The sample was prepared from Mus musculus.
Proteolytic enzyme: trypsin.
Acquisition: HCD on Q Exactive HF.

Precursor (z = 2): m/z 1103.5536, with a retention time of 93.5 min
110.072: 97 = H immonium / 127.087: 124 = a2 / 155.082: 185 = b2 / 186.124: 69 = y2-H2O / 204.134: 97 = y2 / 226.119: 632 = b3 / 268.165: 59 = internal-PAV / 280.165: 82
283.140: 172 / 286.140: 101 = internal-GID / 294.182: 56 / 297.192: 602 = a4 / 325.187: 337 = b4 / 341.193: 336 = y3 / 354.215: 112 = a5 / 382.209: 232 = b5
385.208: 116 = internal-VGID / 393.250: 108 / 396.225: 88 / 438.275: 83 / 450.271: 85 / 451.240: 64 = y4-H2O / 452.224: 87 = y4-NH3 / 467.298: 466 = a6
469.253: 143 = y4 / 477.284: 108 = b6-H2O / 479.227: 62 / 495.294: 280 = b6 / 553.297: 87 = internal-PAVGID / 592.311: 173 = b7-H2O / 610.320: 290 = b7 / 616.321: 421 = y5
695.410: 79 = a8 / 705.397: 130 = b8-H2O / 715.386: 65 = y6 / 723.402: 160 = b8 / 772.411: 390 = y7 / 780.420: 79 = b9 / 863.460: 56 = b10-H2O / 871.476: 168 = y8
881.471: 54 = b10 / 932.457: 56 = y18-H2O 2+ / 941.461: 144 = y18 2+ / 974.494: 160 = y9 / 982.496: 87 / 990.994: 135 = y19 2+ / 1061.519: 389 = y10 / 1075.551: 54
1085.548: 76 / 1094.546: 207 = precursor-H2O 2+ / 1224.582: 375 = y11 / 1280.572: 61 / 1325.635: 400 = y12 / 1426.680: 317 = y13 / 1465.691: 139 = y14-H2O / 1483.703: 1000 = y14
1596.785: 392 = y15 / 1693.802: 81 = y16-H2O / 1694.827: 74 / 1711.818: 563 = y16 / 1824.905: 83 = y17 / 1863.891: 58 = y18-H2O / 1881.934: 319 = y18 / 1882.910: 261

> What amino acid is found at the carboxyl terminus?
Lysine, symbol K.

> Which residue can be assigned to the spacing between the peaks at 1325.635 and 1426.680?
Gap: 101.045 | Match: threonine (T) | Residue mass: 101.048

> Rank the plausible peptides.
GPAVGIDLGTTYSCVGVFQHGK
Match probability: 0.99